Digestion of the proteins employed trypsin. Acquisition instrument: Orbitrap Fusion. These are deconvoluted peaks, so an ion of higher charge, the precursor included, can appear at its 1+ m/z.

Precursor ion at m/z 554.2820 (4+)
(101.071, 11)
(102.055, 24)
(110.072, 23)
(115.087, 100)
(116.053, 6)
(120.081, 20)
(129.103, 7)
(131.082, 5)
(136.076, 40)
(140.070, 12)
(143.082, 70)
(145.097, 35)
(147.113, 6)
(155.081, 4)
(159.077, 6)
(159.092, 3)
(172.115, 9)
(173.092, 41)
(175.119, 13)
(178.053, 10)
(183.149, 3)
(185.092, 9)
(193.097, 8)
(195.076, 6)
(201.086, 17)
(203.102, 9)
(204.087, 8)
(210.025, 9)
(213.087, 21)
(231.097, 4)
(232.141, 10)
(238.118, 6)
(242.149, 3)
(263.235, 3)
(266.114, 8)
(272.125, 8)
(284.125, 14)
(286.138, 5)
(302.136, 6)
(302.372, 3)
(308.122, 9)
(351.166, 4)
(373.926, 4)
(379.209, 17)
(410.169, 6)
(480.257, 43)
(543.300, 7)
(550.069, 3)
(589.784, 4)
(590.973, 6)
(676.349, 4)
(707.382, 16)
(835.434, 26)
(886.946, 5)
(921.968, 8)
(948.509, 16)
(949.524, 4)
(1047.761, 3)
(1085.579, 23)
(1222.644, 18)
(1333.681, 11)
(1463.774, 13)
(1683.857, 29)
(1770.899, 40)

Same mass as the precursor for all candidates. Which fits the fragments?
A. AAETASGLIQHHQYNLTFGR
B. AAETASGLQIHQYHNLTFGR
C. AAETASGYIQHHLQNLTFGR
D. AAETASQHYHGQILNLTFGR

C, that is, AAETASGYIQHHLQNLTFGR. How many b and y ions does each candidate match? 10 for A, 10 for B, 15 for C and 10 for D.

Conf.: almost certain, 99%
Fragment ions:
y1 175.119
y2 232.141
y3 379.209
y4 480.257
y6 707.382
y7 835.434
y9 1085.579
y9++ 543.300
y10 1222.644
y12 1463.774
y14 1683.857
y15 1770.899
y15+++ 590.973
b2 143.082
b3 272.125
y11-NH3 1333.681
a2 115.087
int(AS-CO) 131.082
int(TA-CO) 145.097
int(TA-H2O) 155.081
int(AS) 159.077
int(TA) 173.092
int(AE) 201.086
int(ET-CO) 203.102
int(ET-H2O) 213.087
int(ET) 231.097
int(IQ) 242.149
int(AET-H2O) 284.125
int(AET) 302.136
int(SGY) 308.122
Imm-Q 101.071
Imm-E 102.055
Imm-H 110.072
Imm-F 120.081
Imm-Y 136.076